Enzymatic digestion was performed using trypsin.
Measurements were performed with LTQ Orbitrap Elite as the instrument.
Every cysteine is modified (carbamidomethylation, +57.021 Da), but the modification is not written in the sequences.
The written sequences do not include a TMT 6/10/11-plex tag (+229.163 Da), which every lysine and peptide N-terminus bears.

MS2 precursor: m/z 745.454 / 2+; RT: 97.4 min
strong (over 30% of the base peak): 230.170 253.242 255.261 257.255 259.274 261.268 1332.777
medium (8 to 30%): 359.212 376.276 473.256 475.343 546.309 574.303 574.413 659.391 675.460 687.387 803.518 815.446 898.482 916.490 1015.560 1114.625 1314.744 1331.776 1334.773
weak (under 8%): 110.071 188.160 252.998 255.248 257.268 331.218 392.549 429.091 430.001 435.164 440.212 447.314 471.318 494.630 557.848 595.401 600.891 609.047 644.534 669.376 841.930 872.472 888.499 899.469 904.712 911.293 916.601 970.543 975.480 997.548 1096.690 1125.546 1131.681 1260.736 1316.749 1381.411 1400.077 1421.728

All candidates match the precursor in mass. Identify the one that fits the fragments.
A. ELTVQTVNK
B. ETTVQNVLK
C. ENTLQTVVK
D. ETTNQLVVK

Choice C (ENTLQTVVK).

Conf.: very strong
Fragment ions: 230.170 tag ion, 331.218 a1, 359.212 b1, 376.276 y1, 473.256 b2, 475.343 y2, 546.309 a3, 574.303 b3, 574.413 y3, 659.391 a4, 669.376 b4-H2O, 675.460 y4, 687.387 b4, 803.518 y5, 815.446 b5, 888.499 a6, 898.482 b6-H2O, 899.469 b6-NH3, 916.490 b6, 916.601 y6, 997.548 b7-H2O, 1015.560 b7, 1114.625 b8